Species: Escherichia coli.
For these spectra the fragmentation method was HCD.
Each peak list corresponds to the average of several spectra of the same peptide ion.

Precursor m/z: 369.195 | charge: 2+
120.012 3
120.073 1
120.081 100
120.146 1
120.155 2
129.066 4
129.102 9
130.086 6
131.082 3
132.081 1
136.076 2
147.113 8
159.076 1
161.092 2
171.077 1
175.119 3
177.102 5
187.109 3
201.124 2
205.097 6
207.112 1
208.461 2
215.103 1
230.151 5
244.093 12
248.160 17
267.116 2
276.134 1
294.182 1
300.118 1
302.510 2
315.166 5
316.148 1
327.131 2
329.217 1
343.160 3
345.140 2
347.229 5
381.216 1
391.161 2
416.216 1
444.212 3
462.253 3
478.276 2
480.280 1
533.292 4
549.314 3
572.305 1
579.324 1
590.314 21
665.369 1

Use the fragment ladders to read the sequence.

The precursor has m/z 369.195 and charge 2+, which gives a neutral mass of 736.375 Da.

The y ladder begins at 19.018 (water plus a proton) and is read from the C-terminus:
y1 147.113: +128.095 = K
y2 248.160: +101.047 = T
y3 347.229: +99.069 = V
y4 462.253: +115.024 = D
y5 533.292: +71.039 = A
y6 590.314: +57.022 = G
Step from the final y ion to the whole peptide (MH+): 147.07 = F

We read the b series from the N-terminus, starting from a proton (1.007):
b2 205.097: +204.090 = a mass that would fit F + G
b3 276.134: +71.037 = A
b4 391.161: +115.027 = D
Last b ion to MH+ minus water: 328.21 = a stretch of undetermined residues

So the match is FGADVTK, and its mass works out to 736.376 Da.

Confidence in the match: 99%
Assigned peaks:
immonium F	120.081
GA internal	129.066
y1-H2O	129.102
y1-NH3	130.086
y1	147.113
a2	177.102
DV-CO internal	187.109
VT internal	201.124
b2	205.097
DV internal	215.103
y2-H2O	230.151
GAD internal	244.093
y2	248.160
b3	276.134
DVT internal	316.148
y3-H2O	329.217
GADV internal	343.160
y3	347.229
b4	391.161
y4	462.253
y5	533.292
y6-H2O	572.305
y6	590.314